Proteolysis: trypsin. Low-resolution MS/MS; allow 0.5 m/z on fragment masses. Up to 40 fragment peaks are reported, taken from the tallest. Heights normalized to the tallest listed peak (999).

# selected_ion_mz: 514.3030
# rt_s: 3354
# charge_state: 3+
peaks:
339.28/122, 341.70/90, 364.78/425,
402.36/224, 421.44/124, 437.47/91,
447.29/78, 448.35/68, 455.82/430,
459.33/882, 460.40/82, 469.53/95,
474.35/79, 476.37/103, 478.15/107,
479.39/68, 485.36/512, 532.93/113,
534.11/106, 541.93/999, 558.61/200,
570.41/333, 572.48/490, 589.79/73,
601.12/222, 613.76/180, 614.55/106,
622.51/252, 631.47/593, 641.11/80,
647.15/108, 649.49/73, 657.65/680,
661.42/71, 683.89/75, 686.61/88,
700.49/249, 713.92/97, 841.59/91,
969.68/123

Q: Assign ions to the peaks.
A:
b6^2	364.78
y4	402.36
b7^2	421.44
y9^2	455.82
y5	459.33
y5 isotope	460.40
b8-18^2	476.37
b8^2	485.36
b9-18^2	532.93
b9^2	541.93
b10^2	570.41
y6	572.48
b5	631.47
y7	700.49
b7	841.59
b8	969.68

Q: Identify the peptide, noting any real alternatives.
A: RYPTLPIQIGGGIR
Match confidence: almost certain

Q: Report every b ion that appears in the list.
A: b5, b6, b7, b8, b9 and b10.

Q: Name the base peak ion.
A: m/z 541.93: b9^2, the first 9 residues (RYPTLPIQI), charge 2+.

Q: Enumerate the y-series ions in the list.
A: y4, y5, y6, y7 and y9.

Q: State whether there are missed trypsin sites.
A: 1 altogether: after R1.